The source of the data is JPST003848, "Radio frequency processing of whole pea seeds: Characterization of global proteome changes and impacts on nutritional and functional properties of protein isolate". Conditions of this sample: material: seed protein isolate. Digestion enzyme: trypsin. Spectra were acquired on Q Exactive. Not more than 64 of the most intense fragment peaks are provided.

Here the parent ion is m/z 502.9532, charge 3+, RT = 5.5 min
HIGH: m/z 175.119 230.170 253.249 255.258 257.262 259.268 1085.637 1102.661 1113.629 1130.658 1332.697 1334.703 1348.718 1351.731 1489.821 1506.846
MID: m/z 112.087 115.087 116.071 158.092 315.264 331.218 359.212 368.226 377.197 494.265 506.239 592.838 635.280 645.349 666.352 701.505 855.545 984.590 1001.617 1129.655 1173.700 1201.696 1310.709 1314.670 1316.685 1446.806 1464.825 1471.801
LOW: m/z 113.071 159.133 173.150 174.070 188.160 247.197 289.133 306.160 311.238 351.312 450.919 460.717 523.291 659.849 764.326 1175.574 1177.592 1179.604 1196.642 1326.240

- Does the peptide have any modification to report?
  Yes, report a TMT 6/10/11-plex tag on the N-terminus and a TMT 6/10/11-plex tag on K1.

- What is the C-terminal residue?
  Arginine (R)

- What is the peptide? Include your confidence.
  [TMT6plex]-K[TMT6plex]REEEAMR
Estimated confidence: 99%

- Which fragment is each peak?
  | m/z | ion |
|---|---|
| 112.087 | Imm-R-17 |
| 158.092 | y1-17 |
| 175.119 | y1 |
| 230.170 | intact tag |
| 289.133 | y2-17 |
| 306.160 | y2 |
| 377.197 | y3 |
| 460.717 | y7^2+ |
| 506.239 | y4 |
| 592.838 | b6-17^2+ |
| 635.280 | y5 |
| 764.326 | y6 |
| 855.545 | b3-17 |
| 984.590 | b4-17 |
| 1001.617 | b4 |
| 1102.661 | a5 |
| 1113.629 | b5-17 |
| 1130.658 | b5 |
| 1173.700 | a6 |
| 1201.696 | b6 |
| 1506.846 | prec |

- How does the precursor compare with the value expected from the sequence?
  Theoretical m/z 502.9536; mass error -0.8 ppm.

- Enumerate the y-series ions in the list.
  y1, y2, y3, y4, y5, y6 and y7.

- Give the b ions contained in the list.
  b4, b5 and b6.